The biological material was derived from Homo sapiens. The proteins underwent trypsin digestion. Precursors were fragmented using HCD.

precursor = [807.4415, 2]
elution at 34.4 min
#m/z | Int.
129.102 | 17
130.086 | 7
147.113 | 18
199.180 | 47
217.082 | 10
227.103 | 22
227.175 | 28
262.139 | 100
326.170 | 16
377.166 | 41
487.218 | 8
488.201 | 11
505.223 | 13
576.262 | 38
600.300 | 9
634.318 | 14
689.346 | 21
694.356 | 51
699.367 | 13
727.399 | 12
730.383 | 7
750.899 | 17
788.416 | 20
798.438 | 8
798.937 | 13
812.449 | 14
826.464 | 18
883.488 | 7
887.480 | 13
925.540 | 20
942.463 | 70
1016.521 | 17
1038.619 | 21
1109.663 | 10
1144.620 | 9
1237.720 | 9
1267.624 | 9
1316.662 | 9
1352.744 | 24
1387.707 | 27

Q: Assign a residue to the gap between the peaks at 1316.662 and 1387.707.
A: They sit 71.045 apart, and that matches alanine (A) (residue mass 71.037).

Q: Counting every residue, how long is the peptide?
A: 15 amino acid residues.

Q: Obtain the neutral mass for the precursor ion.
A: 1612.868 Da [(m/z − 1.00728) × 2].

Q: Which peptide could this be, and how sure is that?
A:
  IIAGDKEVVIAQN(deam)DK	secure

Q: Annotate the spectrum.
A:
ion	m/z
y1-H2O	129.10
y1-NH3	130.09
y1	147.11
a2	199.18
b2	227.18
y2	262.14
y3	377.17
y4-H2O	487.22
y4-NH3	488.20
y4	505.22
y5	576.26
y6	689.35
y13++	694.36
b7	727.40
y14++	750.90
y7	788.42
parent-H2O++	798.44
parent-H2O++ iso1	798.94
b8	826.46
y8	887.48
b9	925.54
y9	1016.52
b10	1038.62
b11	1109.66
y10	1144.62
b12	1237.72
y12	1316.66
b13	1352.74
y13	1387.71

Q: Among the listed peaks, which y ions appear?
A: y1, y2, y3, y4, y5, y6, y7, y8, y9, y10, y12, y13 and y14.

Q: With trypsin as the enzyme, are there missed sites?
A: Uncut after K6; total 1.

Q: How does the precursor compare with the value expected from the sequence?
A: Using the theoretical m/z of 807.4409, one obtains an error of +0.8 ppm.